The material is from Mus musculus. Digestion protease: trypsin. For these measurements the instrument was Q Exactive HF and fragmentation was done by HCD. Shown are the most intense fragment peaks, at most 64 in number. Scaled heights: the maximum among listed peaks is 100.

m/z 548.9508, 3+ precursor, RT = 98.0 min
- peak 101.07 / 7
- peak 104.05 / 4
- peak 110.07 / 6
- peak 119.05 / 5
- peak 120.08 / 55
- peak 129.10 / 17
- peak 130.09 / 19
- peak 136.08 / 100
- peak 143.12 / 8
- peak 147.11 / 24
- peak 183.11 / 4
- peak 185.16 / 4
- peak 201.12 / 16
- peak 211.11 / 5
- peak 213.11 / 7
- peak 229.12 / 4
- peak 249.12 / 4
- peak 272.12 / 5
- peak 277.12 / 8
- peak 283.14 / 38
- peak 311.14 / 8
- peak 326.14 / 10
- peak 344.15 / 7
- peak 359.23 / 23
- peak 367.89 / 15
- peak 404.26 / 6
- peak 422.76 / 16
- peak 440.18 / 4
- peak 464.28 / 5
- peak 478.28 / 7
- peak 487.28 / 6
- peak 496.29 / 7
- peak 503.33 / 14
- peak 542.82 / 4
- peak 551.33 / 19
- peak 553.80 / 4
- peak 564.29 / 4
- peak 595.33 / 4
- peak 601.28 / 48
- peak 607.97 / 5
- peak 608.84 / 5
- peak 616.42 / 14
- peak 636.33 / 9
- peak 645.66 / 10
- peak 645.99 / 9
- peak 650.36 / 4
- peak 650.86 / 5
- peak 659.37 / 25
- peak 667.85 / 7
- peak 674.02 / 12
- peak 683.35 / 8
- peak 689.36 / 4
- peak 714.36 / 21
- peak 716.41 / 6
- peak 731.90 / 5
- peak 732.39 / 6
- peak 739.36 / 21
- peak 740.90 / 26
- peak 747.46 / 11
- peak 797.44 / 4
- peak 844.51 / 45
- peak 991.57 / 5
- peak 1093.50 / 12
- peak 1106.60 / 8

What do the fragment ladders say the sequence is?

Taking the precursor at m/z 548.9508 with its charge of 3+, we get a neutral mass of 1643.831 Da.

Stepping through the y ions from the C-terminus, beginning from water plus a proton (19.018):
y1 147.11: +128.09 = K
y3 404.26: +257.15 = maybe E + K, or R + T; order not shown
y4 503.33: +99.07 = V
y5 616.42: +113.09 = L/I
y6 747.46: +131.04 = M
y7 844.51: +97.05 = P
y8 991.57: +147.06 = F
y9 1106.60: +115.03 = D
What remains between the final y ion and the whole peptide (MH+)? 538.24 = a stretch of undetermined residues

b ladder (N-terminus first), start = proton (1.007):
b2 311.14: +310.13 = maybe F + Y; order not shown
b3 440.18: +129.04 = E

The complement of y 1106.60 lies 99.07 from b 440.18: V

So far the sequence reads [310.13]EVDFPMLV[257.15]K, with masses in place of the unread parts. Mass does not tell L from I, so L stands for either.

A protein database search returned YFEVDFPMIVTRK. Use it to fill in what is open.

Gap 310.13 -> YF (310.132)
Gap 257.15 -> TR (257.149)
The whole peptide comes to 1643.838 Da, against 1643.831 measured.

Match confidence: 0.90
Labelled peaks:
| m/z | ion |
|---|---|
| 136.08 | Y immonium |
| 120.08 | F immonium |
| 844.51 | y7 |
| 283.14 | a2 |
| 147.11 | y1 |
| 130.09 | y1-NH3 |
| 129.10 | y1-H2O |
| 422.76 | y7 2+ |
| 201.12 | int VT |
| 616.42 | y5 |
| 503.33 | y4 |
| 747.46 | y6 |
| 326.14 | int EVD-H2O |
| 311.14 | b2 |
| 277.12 | int FE |
| 1106.60 | y9 |
| 496.29 | y8 2+ |
| 667.85 | y11 2+ |
| 344.15 | int EVD |
| 732.39 | y12-H2O 2+ |
| 487.28 | y8-H2O 2+ |
| 404.26 | y3 |
| 991.57 | y8 |
| 211.11 | int EV-H2O |
| 553.80 | y9 2+ |
| 104.05 | M immonium |
| 440.18 | b3 |
| 229.12 | int EV |
| 249.12 | int FE-CO |
| 183.11 | int VT-H2O |